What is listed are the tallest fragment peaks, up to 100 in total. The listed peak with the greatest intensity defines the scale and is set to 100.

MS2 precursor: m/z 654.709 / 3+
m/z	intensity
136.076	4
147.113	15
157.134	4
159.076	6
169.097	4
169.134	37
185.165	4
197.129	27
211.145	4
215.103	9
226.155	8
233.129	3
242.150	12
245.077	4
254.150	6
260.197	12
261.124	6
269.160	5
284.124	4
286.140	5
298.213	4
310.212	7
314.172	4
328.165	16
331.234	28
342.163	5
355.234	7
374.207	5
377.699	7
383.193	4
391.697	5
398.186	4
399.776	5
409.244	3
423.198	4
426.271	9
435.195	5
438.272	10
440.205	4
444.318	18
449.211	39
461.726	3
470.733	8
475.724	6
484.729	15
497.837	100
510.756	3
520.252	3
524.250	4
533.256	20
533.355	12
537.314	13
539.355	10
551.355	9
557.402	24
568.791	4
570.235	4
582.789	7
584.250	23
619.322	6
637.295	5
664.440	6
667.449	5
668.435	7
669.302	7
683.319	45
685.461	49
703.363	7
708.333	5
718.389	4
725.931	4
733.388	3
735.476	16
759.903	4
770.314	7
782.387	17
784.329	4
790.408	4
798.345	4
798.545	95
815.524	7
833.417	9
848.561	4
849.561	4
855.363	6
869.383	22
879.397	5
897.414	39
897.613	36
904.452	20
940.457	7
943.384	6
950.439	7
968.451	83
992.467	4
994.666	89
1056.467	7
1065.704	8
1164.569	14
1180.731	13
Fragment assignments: 147.113 is y1, 169.097 is internal AP, 197.129 is b2-CH4SO, 215.103 is internal VD, 233.129 is a2, 242.150 is internal LQ, 260.197 is y2, 261.124 is b2, 284.124 is internal DAP, 286.140 is internal GEV, 298.213 is internal ILA, 310.212 is internal PVL, 314.172 is internal VVD, 331.234 is y3, 342.163 is b6 2+, 355.234 is internal LQI, 383.193 is internal VDAP, 391.697 is b7 2+, 398.186 is b3, 399.776 is y7 2+, 423.198 is internal HGEV, 426.271 is internal QILA, 438.272 is internal PVLQ, 440.205 is b8-H2O 2+, 444.318 is y4, 449.211 is b8 2+, 475.724 is b9-H2O 2+, 484.729 is b9 2+, 497.837 is y9 2+, 520.252 is b5-CH4SO, 524.250 is b10-H2O 2+, 533.256 is b10 2+, 533.355 is y10 2+, 551.355 is internal PVLQI, 557.402 is y5, 582.789 is b11 2+, 584.250 is b5, 619.322 is b6-CH4SO, 664.440 is internal PVLQIL, 668.435 is y6-NH3, 683.319 is b6, 685.461 is y6, 703.363 is b13 2+, 718.389 is b7-CH4SO, 759.903 is b14 2+, 782.387 is b7, 798.545 is y7, 833.417 is b8-CH4SO, 879.397 is b8-H2O, 897.414 is b8, 897.613 is y8, 904.452 is b9-CH4SO, 940.457 is a9, 950.439 is b9-H2O, 968.451 is b9, 994.666 is y9, 1065.704 is y10, 1164.569 is b11, 1180.731 is y11
Best hit: IM[Oxidation]HGEVVDAPVLQILAIK (confident)
PTMs: oxidation on M2
Intensity explained: 78%
Bonds covered: 15 of 17
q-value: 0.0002
Source protein: Replication protein A 70 kDa DNA-binding subunit (RPA1, Q24492)
Location: 14-31

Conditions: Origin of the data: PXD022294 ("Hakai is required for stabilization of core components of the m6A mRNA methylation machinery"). The specimen is from Drosophila melanogaster. Conditions of this sample: strain: S2R+; material: cells; silac mix: Hakai knockdown (heavy) vs lacZ control knockdown (light), forward. The peptides result from digestion with trypsin. The fragmentation method was HCD, and the measurements were made on Q Exactive Plus.